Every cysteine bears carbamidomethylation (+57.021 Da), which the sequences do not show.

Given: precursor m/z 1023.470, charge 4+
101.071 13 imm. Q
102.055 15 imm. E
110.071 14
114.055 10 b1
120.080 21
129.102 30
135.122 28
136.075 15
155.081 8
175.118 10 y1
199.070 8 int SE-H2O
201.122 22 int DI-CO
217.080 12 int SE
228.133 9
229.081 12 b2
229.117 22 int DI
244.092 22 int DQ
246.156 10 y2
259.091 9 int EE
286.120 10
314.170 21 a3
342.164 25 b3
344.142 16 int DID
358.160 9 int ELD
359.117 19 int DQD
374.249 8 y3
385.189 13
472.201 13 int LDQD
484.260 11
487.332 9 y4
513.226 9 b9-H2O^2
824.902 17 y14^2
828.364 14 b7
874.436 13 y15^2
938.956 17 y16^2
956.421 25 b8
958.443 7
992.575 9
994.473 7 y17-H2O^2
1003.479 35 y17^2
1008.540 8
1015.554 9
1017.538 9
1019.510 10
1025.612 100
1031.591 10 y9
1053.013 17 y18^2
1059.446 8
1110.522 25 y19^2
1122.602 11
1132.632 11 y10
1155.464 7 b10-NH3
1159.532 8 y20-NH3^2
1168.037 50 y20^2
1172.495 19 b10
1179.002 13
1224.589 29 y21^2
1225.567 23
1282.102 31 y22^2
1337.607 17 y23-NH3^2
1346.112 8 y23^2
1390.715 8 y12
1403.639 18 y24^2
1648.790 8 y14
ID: (+42.01)-ADIDNKEQSELDQDLDDVEEVEEEETGEETKLKAR
Est. probability: 99%
Modifications: acetylation on the N-terminus; Share of listed intensity explained: 65%; Cleavages seen: 24 of 34; Protein match: Nucleosome assembly protein 1-like 1 (NAP1L1, P55209); Species: Homo sapiens; Precursor neutral mass: 4089.851 Da

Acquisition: The sample originates from Homo sapiens. The protease used was trypsin. Fragmentation | HCD.